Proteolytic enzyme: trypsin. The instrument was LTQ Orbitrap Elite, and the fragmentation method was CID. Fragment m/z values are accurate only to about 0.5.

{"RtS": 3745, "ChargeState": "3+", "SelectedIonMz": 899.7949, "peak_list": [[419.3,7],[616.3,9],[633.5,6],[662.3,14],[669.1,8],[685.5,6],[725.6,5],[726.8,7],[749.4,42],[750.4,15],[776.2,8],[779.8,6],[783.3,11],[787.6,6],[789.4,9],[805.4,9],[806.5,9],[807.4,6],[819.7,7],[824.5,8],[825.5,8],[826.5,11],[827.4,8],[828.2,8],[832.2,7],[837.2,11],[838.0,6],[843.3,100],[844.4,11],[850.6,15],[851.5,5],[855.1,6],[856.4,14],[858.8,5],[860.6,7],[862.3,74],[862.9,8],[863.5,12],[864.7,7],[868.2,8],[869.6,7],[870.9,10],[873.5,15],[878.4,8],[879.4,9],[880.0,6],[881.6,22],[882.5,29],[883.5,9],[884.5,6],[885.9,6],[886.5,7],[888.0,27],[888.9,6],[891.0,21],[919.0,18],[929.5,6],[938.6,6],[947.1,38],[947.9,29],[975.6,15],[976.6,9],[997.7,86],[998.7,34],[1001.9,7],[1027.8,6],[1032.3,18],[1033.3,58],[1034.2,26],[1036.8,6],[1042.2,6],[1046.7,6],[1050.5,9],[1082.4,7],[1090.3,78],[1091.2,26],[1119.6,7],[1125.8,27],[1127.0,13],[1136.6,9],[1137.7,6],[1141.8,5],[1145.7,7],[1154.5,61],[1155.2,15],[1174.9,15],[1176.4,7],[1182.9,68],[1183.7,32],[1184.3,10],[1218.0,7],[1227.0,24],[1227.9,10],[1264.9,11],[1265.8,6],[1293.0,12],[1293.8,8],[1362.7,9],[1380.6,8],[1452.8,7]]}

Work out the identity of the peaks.
| m/z | ion |
|---|---|
| 850.6 | y(7) |
| 1136.6 | y(10) |
| 669.1 | y(12)++ |
| 776.2 | y(14)++ |
| 826.5 | y(15)++ |
| 919.0 | y(17)++ |
| 947.1 | y(18)++ |
| 997.7 | y(19)++ |
| 1033.3 | y(20)++ |
| 1090.3 | y(21)++ |
| 1125.8 | y(22)++ |
| 1154.5 | y(23)++ |
| 1182.9 | y(24)++ |
| 843.3 | y(25)+++ |
| 1293.0 | y(26)++ |
| 805.4 | b(9) |
| 975.6 | b(11) |
| 1046.7 | b(12) |
| 860.6 | b(19)++ |
| 1227.0 | b(25)++ |
| 616.3 | b(7)-NH3 |
| 976.6 | b(11) 13C |
| 1137.7 | y(10) 13C |

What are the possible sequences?
1) IGYGGANATGIATVDAETGKINVYDVK	0.99

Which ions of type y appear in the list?
y7, y10, y12, y14, y15, y17, y18, y19, y20, y21, y22, y23, y24, y25 and y26.

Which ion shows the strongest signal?
Ion: y(25)+++. m/z: 843.3. Corresponds to the last 25 residues (YGGANATGIATVDAETGKINVYDVK), charge 3+.

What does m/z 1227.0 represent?
mz=1227.0; ion=b(25)++; description=the first 25 residues (IGYGGANATGIATVDAETGKINVYD), charge 2+